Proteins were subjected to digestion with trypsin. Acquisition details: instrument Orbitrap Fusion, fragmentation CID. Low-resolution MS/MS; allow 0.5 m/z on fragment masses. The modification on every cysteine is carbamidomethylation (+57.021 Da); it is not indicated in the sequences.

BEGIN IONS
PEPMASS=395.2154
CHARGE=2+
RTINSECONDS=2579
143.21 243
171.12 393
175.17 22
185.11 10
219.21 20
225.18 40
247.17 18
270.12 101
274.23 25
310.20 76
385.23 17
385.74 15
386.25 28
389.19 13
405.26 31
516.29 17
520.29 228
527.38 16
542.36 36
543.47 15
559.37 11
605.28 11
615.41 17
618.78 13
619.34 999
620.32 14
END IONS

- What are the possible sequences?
  AVVDMVR (0.99)

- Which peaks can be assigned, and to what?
  - 175.17: y(1)
- 274.23: y(2)
- 405.26: y(3)
- 520.29: y(4)
- 619.34: y(5)
- 310.20: y(5)++
- 171.12: b(2)
- 270.12: b(3)
- 385.23: b(4)
- 516.29: b(5)
- 143.21: a(2)
- 386.25: prec-H2O++
- 620.32: y(5) iso1